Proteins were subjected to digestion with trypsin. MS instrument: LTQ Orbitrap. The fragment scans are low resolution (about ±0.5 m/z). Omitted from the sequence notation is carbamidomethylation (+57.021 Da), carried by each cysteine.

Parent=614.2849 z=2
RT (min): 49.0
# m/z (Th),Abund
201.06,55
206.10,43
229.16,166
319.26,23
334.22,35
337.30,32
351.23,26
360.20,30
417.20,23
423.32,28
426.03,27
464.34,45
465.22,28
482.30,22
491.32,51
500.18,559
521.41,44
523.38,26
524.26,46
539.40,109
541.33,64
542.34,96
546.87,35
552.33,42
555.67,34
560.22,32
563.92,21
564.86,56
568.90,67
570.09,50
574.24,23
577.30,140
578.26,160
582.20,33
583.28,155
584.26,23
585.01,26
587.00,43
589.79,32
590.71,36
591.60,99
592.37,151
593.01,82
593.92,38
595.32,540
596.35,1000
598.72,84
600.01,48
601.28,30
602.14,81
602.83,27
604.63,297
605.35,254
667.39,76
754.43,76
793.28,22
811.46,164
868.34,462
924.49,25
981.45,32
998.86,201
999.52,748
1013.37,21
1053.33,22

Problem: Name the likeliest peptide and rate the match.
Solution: VEMGGSDELER[Label:13C(6)] (high)

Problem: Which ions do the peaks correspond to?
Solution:
ion	m/z
b2	229.16
y5^2	334.22
b3	360.20
b4	417.20
y3	423.32
y9^2	500.18
y4	552.33
y10^2	564.86
prec-18^2	605.35
y5	667.39
y6	754.43
y7	811.46
y8	868.34
y9-18	981.45
y9	999.52

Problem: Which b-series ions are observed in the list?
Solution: b2, b3 and b4.